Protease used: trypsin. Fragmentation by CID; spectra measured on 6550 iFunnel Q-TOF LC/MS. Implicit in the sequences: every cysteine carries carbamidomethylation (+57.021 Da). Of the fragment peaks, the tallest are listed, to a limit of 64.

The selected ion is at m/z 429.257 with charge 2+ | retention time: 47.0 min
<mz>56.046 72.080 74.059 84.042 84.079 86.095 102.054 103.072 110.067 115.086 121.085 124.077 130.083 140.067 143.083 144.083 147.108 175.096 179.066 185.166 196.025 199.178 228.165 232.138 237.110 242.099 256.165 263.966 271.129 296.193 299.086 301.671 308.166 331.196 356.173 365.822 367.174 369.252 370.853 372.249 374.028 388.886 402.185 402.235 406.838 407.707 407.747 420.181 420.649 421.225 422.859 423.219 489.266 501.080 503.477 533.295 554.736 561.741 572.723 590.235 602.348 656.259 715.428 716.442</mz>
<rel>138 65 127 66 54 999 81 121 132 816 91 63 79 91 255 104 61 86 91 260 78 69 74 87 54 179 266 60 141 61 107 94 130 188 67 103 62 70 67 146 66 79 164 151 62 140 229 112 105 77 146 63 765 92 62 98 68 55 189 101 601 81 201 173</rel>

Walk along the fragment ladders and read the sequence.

The precursor's neutral mass is 856.499 Da, given m/z 429.257 and charge 2+.

y series, C-terminal end first, starting from the mass of water plus a proton (19.018):
y ion 331.196: +312.178 = a stretch of undetermined residues
y ion 402.235: +71.039 = A
y ion 489.266: +87.031 = S
y ion 602.348: +113.082 = L/I
y ion 715.428: +113.080 = L/I
End of the y ladder to MH+: 142.08 = possibly A + A

Here is the b series, read from the N-terminus and starting from a proton (1.007):
b ion 143.083: +142.076 = possibly A + A
b ion 256.165: +113.082 = L/I
b ion 369.252: +113.087 = L/I

The steps fix [142.076]LLSA[312.178], where a mass stands for residues that they leave open. Leu and Ile weigh the same, so both are written L.

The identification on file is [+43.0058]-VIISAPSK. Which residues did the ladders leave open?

[+43.0058]-V weighs 142.074, for the gap of 142.076.
PSK weighs 312.180, for the gap of 312.178.
Whole peptide: calculated 856.502 Da, measured 856.499.

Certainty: 85%
Peaks accounted for:
ion	m/z
imm. V	72.080
imm. L/I	86.095
a(1)	115.086
b(1)	143.083
b(2)	256.165
y(3)	331.196
b(3)	369.252
y(4)	402.235
y(5)	489.266
y(6)	602.348
y(7)	715.428